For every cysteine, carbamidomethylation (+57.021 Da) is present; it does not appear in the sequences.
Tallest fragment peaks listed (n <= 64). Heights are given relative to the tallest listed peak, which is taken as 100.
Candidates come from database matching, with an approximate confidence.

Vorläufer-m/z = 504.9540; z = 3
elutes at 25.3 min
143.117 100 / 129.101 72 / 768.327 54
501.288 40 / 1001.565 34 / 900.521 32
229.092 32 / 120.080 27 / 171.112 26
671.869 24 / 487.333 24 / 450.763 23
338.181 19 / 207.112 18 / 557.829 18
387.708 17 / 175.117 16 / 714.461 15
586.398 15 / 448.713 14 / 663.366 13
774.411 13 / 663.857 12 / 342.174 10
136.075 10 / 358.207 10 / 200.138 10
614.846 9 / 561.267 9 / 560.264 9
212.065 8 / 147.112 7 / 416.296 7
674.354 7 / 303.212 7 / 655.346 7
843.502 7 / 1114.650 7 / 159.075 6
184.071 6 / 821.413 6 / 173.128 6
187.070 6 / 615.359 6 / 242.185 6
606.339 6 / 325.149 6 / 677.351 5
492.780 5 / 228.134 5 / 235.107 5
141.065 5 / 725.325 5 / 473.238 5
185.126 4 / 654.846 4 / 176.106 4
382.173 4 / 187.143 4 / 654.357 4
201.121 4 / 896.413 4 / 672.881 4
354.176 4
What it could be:
1. AVNNLTGEQVALKR (99%)
Chemical formula: C64H113N21O21
Share of listed intensity explained: 57%
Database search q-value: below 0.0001
Protein match: Cyclin-dependent kinase 12 (cdk-12, P46551)
Residues: 328-341
Observed mass: 1511.840 Da
Interpreted peaks: [(143.12, "a2"), (501.29, "y9++"), (1001.57, "y9"), (900.52, "y8"), (229.09, "internal NN"), (171.11, "b2"), (671.87, "y12++"), (487.33, "y4"), (450.76, "y8++"), (557.83, "y10++"), (175.12, "y1"), (714.46, "y6"), (586.40, "y5"), (663.37, "y12-NH3++"), (342.17, "internal NNL"), (200.14, "y3-NH3++"), (614.85, "y11++"), (416.30, "y3"), (303.21, "y2"), (843.50, "y7"), (1114.65, "y10"), (159.08, "internal TG"), (187.07, "internal GE"), (242.19, "internal LK"), (606.34, "y11-NH3++"), (492.78, "y9-NH3++"), (228.13, "internal NL"), (141.07, "internal TG-H2O"), (185.13, "internal AL"), (382.17, "b4-NH3")]

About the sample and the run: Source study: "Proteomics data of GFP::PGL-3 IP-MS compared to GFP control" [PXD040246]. The sample analysed here came from Caenorhabditis elegans. Recorded for this sample: material: embryos; treatment: heat stress (26 °C); extract: GFP-Trap immunoprecipitation. Protease for the digest: trypsin. Spectra were acquired by HCD fragmentation; the instrument was Orbitrap Exploris 480.